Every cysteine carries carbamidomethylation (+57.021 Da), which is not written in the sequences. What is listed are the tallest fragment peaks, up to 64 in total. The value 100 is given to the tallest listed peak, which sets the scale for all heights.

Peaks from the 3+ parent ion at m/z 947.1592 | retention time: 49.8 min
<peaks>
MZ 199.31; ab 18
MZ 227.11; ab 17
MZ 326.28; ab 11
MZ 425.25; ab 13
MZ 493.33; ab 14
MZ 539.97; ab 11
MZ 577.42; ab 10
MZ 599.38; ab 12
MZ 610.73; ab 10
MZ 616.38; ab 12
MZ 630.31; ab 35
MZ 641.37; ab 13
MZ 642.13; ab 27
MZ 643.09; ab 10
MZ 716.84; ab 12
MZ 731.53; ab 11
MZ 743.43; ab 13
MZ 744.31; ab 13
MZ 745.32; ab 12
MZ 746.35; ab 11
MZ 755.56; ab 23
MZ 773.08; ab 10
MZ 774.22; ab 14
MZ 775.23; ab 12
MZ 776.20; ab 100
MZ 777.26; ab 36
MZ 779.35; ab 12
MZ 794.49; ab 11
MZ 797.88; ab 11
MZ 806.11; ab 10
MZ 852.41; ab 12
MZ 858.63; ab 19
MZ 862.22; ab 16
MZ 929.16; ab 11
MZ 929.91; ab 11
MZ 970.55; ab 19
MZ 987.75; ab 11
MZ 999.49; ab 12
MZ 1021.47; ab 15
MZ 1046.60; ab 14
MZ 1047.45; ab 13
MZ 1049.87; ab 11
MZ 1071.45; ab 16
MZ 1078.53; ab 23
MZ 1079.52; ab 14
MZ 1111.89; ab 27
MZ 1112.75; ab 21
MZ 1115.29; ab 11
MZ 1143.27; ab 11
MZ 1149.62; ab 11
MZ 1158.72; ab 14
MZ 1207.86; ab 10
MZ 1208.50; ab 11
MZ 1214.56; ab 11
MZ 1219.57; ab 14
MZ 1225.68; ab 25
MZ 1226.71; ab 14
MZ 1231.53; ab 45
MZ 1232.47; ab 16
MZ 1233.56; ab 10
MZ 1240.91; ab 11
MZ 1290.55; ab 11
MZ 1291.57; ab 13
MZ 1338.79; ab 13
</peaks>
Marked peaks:
| m/z | ion |
|---|---|
| 227.11 | b2 |
| 326.28 | b3 |
| 425.25 | b4 |
| 493.33 | y4 |
| 539.97 | b10^2+ |
| 616.38 | y10^2+ |
| 630.31 | y5 |
| 743.43 | y6 |
| 755.56 | b14^2+ |
| 970.55 | y8 |
| 1046.60 | y18^2+ |
| 1071.45 | y9 |
| 1078.53 | b10 |
| 1079.52 | b10 13C |
| 1115.29 | y19^2+ |
| 1149.62 | y20-H2O^2+ |
| 1158.72 | y20^2+ |
| 1214.56 | y10-NH3 |
| 1225.68 | b11 |
| 1226.71 | b11 13C |
| 1231.53 | y10 |
| 1232.47 | y10 13C |
Sequences that fit: {"ILVVVSHSQDFLNGVCTNIIHMQSK": 0.99}
Modifications: only the fixed ones
Precursor error: +1.3 ppm
Backbone bonds with an ion: 15 of 24
Protein match: ABC transporter F family member 1 (ABCF1, Q9FJH6)
Position in protein: 261-285
Protein's organism: Arabidopsis thaliana
Observed mass: 2838.456 Da
Order not shown by the fragments: S8-D10, L12-G14, N18-I19, M22-K25

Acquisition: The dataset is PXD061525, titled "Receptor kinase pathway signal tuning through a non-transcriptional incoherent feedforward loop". Sample organism: Arabidopsis thaliana. Sample conditions: treatment: CLE45 peptide; material: roots; dose: 20 nM; time: 3 h treatment; extract: anti-GFP immunoprecipitate, gel lane 15-250 kDa. Proteins were digested with trypsin. Measured on Orbitrap Fusion. Low-resolution MS/MS; allow 0.5 m/z on fragment masses.